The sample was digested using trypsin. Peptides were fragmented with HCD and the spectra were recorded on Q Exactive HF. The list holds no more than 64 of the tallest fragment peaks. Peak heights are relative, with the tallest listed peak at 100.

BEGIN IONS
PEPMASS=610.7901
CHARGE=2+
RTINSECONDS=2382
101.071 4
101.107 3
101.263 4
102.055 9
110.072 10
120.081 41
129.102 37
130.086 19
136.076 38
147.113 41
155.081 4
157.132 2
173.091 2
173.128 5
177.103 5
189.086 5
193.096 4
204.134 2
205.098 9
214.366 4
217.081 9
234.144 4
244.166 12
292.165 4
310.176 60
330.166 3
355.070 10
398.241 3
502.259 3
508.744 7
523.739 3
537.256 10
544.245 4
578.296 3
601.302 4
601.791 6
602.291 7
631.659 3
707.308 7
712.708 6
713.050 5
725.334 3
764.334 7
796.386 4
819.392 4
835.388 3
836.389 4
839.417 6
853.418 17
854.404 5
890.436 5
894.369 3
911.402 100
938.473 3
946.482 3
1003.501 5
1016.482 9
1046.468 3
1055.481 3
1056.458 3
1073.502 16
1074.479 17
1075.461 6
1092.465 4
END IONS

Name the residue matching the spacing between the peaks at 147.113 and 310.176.
A residue mass of 163.063, that of tyrosine (Y), matches the observed gap of 163.063.

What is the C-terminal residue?
K, that is, lysine.

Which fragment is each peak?
ion	m/z
y1+ +K	147.113
y2+ +Y	310.176
y8+	853.418
y9+ +Y	1016.482
y9++	508.744
y10+ +G	1073.502
y10++	537.256
b2+ +FG	205.098
b9+	911.402
y1-H2O+	129.102
y1-NH3+	130.086
y2-H2O+	292.165
y8-NH3+	836.389
b9-NH3+	894.369
b10-H2O+	1056.458
a2+	177.103
K immonium	101.107
F immonium	120.081
Y immonium	136.076

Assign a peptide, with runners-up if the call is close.
FGYGGRASDYK 0.99

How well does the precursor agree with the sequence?
theoretical_mz=610.7884; error=+2.8 ppm.